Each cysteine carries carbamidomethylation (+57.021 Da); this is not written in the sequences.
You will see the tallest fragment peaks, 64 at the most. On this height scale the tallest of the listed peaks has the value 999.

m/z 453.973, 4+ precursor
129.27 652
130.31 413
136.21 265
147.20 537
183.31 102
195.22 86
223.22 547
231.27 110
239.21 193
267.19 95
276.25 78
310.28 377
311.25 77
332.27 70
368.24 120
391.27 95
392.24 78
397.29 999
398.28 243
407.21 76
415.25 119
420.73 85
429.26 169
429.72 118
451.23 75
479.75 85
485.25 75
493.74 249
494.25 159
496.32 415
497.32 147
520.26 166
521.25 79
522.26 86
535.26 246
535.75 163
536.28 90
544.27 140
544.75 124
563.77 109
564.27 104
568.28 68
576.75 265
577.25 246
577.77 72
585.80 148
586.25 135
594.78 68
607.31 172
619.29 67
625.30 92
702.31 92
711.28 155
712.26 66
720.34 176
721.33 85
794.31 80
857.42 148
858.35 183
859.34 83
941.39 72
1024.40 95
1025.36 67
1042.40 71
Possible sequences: {"KFDEVTHETTEVSYK": "99%"}
Mods: none | Calculated mass: 1811.8578 Da | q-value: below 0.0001 | Measured neutral mass: 1811.863 Da | Order not fixed by the main ion series: K1-F2
Identified fragments: 147.20 [y(1)], 310.28 [y(2)], 397.29 [y(3)], 496.32 [y(4)], 625.30 [y(5)], 276.25 [b(2)], 391.27 [b(3)], 520.26 [b(4)], 619.29 [b(5)], 720.34 [b(6)], 857.42 [b(7)], 429.26 [b(7) 2+], 493.74 [b(8) 2+], 544.27 [b(9) 2+], 594.78 [b(10) 2+], 129.27 [y(1)-H2O], 607.31 [y(5)-H2O], 535.26 [b(9)-H2O 2+], 585.80 [b(10)-H2O 2+], 136.21 [immonium Y], 398.28 [y(3) isotope], 497.32 [y(4) isotope], 721.33 [b(6) isotope]

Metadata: Species sampled: Trichodesmium erythraeum IMS101. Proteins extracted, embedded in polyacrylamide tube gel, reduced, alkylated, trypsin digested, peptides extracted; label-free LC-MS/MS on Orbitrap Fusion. Experimental condition: strain: IMS101. Digestion: trypsin. Instrument | Orbitrap Fusion. Low-resolution MS/MS; allow 0.5 m/z on fragment masses.